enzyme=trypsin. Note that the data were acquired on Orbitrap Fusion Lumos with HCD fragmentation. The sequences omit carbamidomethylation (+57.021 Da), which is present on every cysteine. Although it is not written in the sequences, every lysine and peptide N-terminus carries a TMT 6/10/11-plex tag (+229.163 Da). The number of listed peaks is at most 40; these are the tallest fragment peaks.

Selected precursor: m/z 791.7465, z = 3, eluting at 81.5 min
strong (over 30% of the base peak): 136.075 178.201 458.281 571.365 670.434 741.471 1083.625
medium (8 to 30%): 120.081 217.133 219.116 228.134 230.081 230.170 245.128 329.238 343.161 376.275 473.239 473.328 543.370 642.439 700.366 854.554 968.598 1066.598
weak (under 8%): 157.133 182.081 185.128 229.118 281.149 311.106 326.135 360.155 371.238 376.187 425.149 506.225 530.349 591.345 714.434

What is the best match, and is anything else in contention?
VEIVAINDPFIDLNYM[+15.9949]VY (0.95)

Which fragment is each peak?
F immonium at 120.081; Y immonium at 136.075; internal AI-CO at 157.133; y1 at 182.081; internal AI at 185.128; internal PF-CO at 217.133; internal IN at 228.134; internal ID at 229.118; tag ion at 230.170; internal PF at 245.128; y2 at 281.149; internal YM[+15.9949] at 311.106; b1 at 329.238; internal IND at 343.161; internal DPF at 360.155; internal FID at 376.187; internal NYM[+15.9949] at 425.149; b2 at 458.281; internal DPFI at 473.239; internal DLNY at 506.225; a3 at 543.370; b3 at 571.365; a4 at 642.439; b4 at 670.434; internal PFIDLN at 700.366; b5 at 741.471; b6 at 854.554; b7 at 968.598; b8-NH3 at 1066.598; b8 at 1083.625

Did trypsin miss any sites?
No.

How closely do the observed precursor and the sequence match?
The theoretical m/z is 791.7465, which gives an error of 0.0 ppm.